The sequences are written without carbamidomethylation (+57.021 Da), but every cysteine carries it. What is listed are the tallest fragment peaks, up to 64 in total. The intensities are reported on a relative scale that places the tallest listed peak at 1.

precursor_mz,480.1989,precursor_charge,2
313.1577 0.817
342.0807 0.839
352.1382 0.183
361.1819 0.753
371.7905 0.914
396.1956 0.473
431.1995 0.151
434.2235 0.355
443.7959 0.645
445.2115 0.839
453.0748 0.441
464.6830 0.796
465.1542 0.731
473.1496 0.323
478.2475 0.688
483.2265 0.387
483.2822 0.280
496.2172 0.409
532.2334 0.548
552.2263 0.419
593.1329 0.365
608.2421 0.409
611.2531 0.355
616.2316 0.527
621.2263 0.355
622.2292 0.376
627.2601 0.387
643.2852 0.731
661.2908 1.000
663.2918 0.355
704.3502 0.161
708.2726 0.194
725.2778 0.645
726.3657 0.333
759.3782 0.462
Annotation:
| m/z | ion |
|---|---|
| 496.22 | y_4 |
| 611.25 | y_5 |
| 661.29 | y_6-CH4SO |
| 708.27 | y_6-NH3 |
| 725.28 | y_6 |
Peptide call: SFNDM(+15.99)SSR
How sure: high, 90%
Modifications: oxidation on M5; Calculated monoisotopic mass: 958.3814 Da; Matched intensity: 15%; Protein: Efflux pump membrane transporter (acrB2, A0A0H3C4R5); Location: 519-526; Order not fixed by the main ion series: S1-F2, M5-R8

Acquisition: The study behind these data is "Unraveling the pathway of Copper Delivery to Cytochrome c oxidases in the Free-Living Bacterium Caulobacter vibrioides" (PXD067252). Sample: Caulobacter vibrioides NA1000. Experimental condition: strain: NA1000; material: whole cells. For digestion, trypsin was used. Acquisition was done on timsTOF Pro.